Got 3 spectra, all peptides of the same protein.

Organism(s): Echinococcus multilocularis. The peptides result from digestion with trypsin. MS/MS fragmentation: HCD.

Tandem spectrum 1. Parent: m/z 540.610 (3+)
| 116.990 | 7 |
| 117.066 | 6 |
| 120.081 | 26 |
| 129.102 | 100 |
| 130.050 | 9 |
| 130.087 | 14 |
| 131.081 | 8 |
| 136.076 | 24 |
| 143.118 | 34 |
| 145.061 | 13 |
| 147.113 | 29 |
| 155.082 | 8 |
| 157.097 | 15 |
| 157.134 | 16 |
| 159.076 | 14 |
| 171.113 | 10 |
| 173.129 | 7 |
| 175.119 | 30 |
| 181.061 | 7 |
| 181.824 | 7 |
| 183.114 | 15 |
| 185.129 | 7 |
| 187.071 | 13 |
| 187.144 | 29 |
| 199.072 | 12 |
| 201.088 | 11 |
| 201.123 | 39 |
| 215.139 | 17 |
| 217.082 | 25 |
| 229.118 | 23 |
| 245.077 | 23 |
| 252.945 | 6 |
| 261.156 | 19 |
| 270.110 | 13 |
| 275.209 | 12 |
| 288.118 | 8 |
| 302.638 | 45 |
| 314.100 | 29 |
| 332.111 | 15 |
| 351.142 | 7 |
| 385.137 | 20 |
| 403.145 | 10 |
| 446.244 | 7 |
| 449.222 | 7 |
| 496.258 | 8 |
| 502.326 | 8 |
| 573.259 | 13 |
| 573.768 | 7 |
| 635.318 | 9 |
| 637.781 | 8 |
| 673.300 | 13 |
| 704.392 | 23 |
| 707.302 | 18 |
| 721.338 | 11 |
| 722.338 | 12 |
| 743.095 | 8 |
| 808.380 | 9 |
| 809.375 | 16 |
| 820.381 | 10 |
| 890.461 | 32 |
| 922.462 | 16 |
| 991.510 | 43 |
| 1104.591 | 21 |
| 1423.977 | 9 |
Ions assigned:
y1-H2O: 129.102
y1-NH3: 130.087
y1: 147.113
a2: 201.123
b2: 229.118
internal ESA-H2O: 270.110
y2: 275.209
internal ESA: 288.118
internal DES-H2O: 314.100
internal DES: 332.111
internal DESA: 403.145
y9++: 496.258
y6: 704.392
y8: 890.461
y9: 991.510
y10: 1104.591
Assignment: IDESALTGESDQVKK
Reliability: 99%

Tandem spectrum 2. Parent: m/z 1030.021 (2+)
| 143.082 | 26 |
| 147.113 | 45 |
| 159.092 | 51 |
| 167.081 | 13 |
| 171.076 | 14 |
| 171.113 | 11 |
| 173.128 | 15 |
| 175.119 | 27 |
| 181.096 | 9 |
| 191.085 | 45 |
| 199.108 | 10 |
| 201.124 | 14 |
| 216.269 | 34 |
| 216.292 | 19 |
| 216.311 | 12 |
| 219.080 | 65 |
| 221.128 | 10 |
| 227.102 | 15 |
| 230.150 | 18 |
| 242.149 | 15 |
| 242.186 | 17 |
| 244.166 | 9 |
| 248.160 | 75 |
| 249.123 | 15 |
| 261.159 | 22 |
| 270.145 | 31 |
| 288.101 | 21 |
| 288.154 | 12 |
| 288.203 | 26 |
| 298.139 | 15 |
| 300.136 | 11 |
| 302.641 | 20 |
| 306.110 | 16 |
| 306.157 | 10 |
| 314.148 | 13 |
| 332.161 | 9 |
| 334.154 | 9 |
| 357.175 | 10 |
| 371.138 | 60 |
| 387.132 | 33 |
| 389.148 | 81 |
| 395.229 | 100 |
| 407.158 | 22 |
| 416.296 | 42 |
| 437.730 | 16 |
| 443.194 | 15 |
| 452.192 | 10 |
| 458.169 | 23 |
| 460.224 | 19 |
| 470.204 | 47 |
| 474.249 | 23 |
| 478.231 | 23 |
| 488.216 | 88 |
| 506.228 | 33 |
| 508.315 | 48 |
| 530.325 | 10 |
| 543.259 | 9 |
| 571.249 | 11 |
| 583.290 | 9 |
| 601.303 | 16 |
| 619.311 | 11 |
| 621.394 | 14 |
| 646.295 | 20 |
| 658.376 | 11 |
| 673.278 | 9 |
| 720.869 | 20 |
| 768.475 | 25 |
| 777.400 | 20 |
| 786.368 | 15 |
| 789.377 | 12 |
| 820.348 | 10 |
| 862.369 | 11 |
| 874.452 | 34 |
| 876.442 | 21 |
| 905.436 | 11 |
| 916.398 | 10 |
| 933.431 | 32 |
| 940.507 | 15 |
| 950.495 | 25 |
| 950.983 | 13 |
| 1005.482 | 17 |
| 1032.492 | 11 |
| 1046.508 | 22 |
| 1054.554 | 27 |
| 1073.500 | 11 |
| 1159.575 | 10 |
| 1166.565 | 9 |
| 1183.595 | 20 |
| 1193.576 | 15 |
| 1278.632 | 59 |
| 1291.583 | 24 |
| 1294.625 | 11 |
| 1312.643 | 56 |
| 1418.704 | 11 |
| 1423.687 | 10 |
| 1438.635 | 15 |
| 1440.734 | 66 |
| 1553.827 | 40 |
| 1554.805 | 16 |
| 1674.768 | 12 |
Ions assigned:
y1: 147.113
internal TV-CO: 173.128
a2: 191.085
internal TV: 201.124
b2: 219.080
internal FT-CO: 221.128
y2-H2O: 230.150
internal IK: 242.186
y2: 248.160
internal FT: 249.123
internal FL: 261.159
internal STV-H2O: 270.145
b3-H2O: 288.101
internal STV: 288.154
b3: 306.110
b4-H2O: 389.148
y3: 395.229
b4: 407.158
a5: 478.231
b5-H2O: 488.216
b5: 506.228
y4: 508.315
y10-H2O++: 583.290
b6-H2O: 601.303
b6: 619.311
y5: 621.394
b12++: 646.295
y12++: 720.869
y6: 768.475
y13++: 777.400
b8: 876.442
y8: 940.507
b9: 1005.482
y9: 1054.554
y10-NH3: 1166.565
y10: 1183.595
b12: 1291.583
y11-H2O: 1294.625
y11: 1312.643
y12-NH3: 1423.687
b13: 1438.635
y12: 1440.734
y13: 1553.827
Assignment: SMSTVIKEENGDFLLFTK
Reliability: 99%

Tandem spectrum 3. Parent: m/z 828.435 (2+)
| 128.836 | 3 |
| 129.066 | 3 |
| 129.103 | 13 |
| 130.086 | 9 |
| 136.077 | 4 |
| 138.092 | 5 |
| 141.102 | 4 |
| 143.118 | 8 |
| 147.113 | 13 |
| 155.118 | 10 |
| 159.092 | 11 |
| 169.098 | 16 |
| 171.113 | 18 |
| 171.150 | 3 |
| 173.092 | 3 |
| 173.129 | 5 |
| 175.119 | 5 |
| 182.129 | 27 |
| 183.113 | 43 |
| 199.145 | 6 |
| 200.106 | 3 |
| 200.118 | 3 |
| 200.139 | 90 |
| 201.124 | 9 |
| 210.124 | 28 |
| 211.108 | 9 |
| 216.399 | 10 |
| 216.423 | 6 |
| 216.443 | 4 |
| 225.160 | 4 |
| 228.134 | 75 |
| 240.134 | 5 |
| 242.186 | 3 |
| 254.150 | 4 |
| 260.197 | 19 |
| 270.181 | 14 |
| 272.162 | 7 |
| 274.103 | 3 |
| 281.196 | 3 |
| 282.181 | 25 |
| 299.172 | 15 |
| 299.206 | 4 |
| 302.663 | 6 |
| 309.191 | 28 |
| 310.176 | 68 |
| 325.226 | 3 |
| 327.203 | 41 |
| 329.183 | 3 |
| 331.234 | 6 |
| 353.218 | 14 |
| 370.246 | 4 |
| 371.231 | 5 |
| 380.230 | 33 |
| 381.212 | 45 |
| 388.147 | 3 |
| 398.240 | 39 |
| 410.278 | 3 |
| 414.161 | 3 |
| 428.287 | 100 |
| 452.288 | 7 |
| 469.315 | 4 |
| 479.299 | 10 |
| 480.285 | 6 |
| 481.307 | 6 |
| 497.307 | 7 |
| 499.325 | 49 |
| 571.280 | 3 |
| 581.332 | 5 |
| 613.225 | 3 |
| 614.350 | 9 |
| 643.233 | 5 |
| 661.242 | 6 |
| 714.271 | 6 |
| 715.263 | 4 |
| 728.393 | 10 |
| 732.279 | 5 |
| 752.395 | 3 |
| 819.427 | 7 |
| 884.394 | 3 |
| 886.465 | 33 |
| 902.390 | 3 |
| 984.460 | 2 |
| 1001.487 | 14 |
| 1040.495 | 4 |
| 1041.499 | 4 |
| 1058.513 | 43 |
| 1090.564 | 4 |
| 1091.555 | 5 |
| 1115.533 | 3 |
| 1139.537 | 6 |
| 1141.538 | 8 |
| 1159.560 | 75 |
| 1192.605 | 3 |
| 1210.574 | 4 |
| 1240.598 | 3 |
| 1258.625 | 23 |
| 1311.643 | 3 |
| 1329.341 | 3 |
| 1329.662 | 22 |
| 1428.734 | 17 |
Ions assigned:
y1-H2O: 129.103
y1-NH3: 130.086
internal AP-CO: 141.102
internal VA-CO: 143.118
y1: 147.113
internal AP: 169.098
internal VA: 171.113
internal VV-CO: 171.150
internal VT-CO: 173.129
internal VT-H2O: 183.113
internal VV: 199.145
a2: 200.139
internal VT: 201.124
b2-H2O: 210.124
b2-NH3: 211.108
b2: 228.134
internal APA: 240.134
y2-H2O: 242.186
internal AVT-H2O: 254.150
y2: 260.197
internal VVA: 270.181
internal AVT: 272.162
internal TGD: 274.103
internal PAL: 282.181
a3: 299.206
b3-H2O: 309.191
b3-NH3: 310.176
b3: 327.203
internal AVTG: 329.183
y3: 331.234
internal APAL: 353.218
a4: 370.246
internal VAVT: 371.231
b4-H2O: 380.230
b4-NH3: 381.212
internal DGTN: 388.147
b4: 398.240
y4-H2O: 410.278
y4: 428.287
a5: 469.315
b5-H2O: 479.299
b5-NH3: 480.285
b5: 497.307
y5: 499.325
y12-H2O++: 571.280
b6-NH3: 581.332
y6: 614.350
y7: 728.393
b8-H2O: 752.395
precursor-H2O++: 819.427
y9: 886.465
y10-NH3: 984.460
y10: 1001.487
y11-H2O: 1040.495
y11-H2O iso1: 1041.499
y11: 1058.513
b12-H2O: 1139.537
y12-H2O: 1141.538
y12: 1159.560
b13-H2O: 1210.574
y13: 1258.625
y14-H2O: 1311.643
y14: 1329.662
y15: 1428.734
Assignment: QVVAVTGDGTNDAPALK
Reliability: 99%

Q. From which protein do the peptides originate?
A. Calcium-transporting ATPase (EmuJ_001191500, A0A068XUQ1).

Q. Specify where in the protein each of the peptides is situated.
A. IDESALTGESDQVKK (221-235), SMSTVIKEENGDFLLFTK (560-577), QVVAVTGDGTNDAPALK (767-783).

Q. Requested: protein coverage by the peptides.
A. The coverage comes to 50 of 1184 residues, or 4%.